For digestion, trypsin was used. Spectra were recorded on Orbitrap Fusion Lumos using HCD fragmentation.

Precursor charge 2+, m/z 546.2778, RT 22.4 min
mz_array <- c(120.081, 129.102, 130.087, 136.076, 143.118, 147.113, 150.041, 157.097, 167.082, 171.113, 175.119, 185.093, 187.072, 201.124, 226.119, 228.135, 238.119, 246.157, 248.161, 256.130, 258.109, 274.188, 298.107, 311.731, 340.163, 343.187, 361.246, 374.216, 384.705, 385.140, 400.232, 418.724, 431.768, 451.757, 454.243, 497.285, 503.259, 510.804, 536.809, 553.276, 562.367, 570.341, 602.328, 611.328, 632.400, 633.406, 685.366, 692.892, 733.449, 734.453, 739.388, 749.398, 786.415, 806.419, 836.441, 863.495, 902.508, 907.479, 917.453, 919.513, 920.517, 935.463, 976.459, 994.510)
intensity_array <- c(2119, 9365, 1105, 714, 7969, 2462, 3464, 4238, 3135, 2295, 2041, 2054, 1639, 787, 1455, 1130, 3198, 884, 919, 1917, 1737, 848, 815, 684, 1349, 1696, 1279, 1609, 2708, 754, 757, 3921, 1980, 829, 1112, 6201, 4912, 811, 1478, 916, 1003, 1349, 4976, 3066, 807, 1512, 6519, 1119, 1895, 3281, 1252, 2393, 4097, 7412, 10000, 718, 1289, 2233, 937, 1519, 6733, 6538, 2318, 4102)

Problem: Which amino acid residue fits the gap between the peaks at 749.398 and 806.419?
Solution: The residue matching the gap of 57.021 is glycine (G), residue mass 57.021.

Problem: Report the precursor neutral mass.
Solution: Using (m/z − 1.00728) × 2, the mass is 1090.541 Da.

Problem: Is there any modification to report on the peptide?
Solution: No, nothing to report.

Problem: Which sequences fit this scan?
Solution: GVEGFVEQAR
Estimated confidence: 0.99

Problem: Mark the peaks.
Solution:
| m/z | ion |
|---|---|
| 120.081 | F immonium |
| 129.102 | a(2) |
| 157.097 | b(2) |
| 175.119 | y(1) |
| 246.157 | y(2) |
| 374.216 | y(3) |
| 503.259 | y(4) |
| 602.328 | y(5) |
| 749.398 | y(6) |
| 806.419 | y(7) |
| 935.463 | y(8) |
Likely co-fragmented peptide: GLGETATVLTK (2+), giving y(1) 147.113, b(2) 171.113, b(3) 228.135, y(2) 248.161, y(3) 361.246, y(6) 632.400, y(7) 733.449, y(9) 919.513